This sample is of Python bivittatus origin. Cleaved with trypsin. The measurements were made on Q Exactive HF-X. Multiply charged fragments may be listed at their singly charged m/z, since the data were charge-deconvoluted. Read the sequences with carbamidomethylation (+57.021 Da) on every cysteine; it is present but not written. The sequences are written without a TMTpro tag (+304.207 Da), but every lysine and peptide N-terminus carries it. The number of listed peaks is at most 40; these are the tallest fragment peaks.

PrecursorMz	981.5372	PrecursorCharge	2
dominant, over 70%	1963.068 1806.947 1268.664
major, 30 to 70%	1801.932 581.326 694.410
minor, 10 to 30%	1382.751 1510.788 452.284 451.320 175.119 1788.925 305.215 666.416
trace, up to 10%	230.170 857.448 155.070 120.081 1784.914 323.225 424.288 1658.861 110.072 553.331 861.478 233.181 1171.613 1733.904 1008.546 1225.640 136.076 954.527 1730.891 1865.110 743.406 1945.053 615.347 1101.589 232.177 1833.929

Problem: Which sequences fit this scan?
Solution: FEIPYFTTSGIQVR (0.99)

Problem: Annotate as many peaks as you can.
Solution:
F immonium	120.081
Y immonium	136.076
y1	175.119
intact tag	305.215
a1	424.288
b1	452.284
a2	553.331
b2	581.326
a3	666.416
b3	694.410
y7-NH3	743.406
y8	861.478
b5	954.527
y9	1008.546
b6	1101.589
y10	1171.613
y11	1268.664
y13	1510.788

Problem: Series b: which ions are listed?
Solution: b1, b2, b3, b5 and b6.